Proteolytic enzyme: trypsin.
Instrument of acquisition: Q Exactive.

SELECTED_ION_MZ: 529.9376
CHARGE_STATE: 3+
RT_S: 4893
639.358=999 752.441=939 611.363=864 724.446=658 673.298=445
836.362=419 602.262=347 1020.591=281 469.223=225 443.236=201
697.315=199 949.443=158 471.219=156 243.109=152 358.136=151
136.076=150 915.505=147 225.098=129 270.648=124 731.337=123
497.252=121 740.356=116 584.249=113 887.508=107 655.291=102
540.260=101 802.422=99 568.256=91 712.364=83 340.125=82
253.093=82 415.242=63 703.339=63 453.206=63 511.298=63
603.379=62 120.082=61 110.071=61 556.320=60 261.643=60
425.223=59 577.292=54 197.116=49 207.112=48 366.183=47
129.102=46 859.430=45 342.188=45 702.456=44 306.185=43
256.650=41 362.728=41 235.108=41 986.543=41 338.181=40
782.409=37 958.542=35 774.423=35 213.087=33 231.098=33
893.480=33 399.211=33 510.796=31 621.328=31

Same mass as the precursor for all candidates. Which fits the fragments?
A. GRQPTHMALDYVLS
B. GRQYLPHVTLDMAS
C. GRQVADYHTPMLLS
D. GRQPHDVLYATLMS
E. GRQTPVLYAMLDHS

E
Matched ions (b and y): 2 for A, 1 for B, 2 for C, 1 for D and 14 for E.

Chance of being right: 0.99
Peak annotations: 243.109 (y2), 358.136 (y3), 471.219 (y4), 602.262 (y5), 673.298 (y6), 836.362 (y7), 949.443 (y8), 342.188 (b3), 443.236 (b4), 270.648 (b5++), 639.358 (b6), 752.441 (b7), 915.505 (b8), 986.543 (b9), 225.098 (y2-H2O), 340.125 (y3-H2O), 453.206 (y4-H2O), 584.249 (y5-H2O), 655.291 (y6-H2O), 425.223 (b4-H2O), 261.643 (b5-H2O++), 415.242 (a4), 611.363 (a6), 724.446 (a7), 887.508 (a8), 958.542 (a9), 207.112 (YA-CO internal), 235.108 (YA internal), 253.093 (DH internal), 110.071 (immonium H), 136.076 (immonium Y)